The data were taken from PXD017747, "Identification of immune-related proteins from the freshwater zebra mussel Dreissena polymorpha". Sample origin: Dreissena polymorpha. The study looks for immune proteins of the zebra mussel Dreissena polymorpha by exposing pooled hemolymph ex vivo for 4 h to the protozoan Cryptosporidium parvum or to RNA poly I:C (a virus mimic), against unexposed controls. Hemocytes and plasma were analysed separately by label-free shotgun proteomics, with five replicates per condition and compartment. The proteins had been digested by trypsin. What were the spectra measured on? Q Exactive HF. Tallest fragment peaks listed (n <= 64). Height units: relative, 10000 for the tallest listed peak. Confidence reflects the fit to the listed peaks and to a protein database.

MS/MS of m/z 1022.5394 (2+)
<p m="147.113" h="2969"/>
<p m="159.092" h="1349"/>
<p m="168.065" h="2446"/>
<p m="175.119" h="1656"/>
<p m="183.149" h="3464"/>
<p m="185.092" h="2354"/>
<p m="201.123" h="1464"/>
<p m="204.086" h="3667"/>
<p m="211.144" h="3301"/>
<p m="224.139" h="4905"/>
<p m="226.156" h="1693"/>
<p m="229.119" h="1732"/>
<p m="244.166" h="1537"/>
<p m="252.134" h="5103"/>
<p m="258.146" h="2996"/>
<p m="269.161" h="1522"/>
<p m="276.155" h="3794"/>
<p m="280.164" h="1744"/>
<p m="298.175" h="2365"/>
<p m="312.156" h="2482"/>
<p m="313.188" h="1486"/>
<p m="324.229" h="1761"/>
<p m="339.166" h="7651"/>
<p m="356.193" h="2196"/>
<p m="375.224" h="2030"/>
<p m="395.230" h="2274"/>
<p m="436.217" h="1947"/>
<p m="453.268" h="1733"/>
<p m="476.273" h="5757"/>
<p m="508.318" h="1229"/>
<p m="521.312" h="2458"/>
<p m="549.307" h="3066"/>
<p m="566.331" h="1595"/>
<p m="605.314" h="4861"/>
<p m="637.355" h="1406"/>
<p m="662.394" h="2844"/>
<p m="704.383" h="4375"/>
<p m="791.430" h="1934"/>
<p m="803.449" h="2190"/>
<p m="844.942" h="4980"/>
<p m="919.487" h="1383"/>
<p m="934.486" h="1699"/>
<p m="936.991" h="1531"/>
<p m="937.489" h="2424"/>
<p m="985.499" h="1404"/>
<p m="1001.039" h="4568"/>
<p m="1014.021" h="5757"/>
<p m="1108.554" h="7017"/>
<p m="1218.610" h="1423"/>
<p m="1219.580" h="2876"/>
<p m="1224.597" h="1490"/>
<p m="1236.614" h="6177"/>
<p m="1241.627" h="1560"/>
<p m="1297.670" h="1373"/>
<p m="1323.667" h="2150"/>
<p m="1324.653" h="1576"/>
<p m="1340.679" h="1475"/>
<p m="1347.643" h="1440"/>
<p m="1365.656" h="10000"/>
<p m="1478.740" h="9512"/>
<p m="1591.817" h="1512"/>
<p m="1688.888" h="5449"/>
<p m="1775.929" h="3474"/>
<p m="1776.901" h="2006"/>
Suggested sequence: K[Carbamyl]PSPILEQSSMVVETVEK
Chance of being right: 0.80
Close rivals: [Carbamyl]-KPSPILEQSSMVVETVEK [0.05]
These differ only in where the modification sits.
Precursor neutral mass: 2043.064 Da
Marked peaks (first sequence): {"y12": 1365.656, "y13": 1478.740, "b3-NH3": 339.166, "y10": 1108.554, "y11": 1236.614, "y4": 476.273, "p-NH3^2+": 1014.021, "y15": 1688.888, "b2-NH3": 252.134, "y15^2+": 844.942, "y5": 605.314, "y6": 704.383, "y2": 276.155, "internal PI-CO": 183.149, "internal PI": 211.144, "b5-NH3": 549.307, "y2-H2O": 258.146, "y1": 147.113, "y11-NH3": 1219.580, "b6-NH3": 662.394, "y17^2+ iso1": 937.489, "internal SPI": 298.175, "internal PS": 185.092, "internal PSPI": 395.230, "b3": 356.193, "y7": 803.449, "b12-NH3": 1323.667, "y3": 375.224, "b4-NH3": 436.217, "b7-NH3": 791.430, "internal PIL": 324.229, "internal SPI-H2O": 280.164, "internal PILE": 453.268, "internal VE": 229.119, "y8": 934.486, "b5": 566.331, "b11": 1241.627, "y17^2+": 936.991, "b2": 269.161, "y14": 1591.817, "b11-NH3": 1224.597, "b12": 1340.679, "internal TV": 201.123, "y12-H2O": 1347.643, "y11-H2O": 1218.610, "internal PSPILE": 637.355, "b8-NH3": 919.487}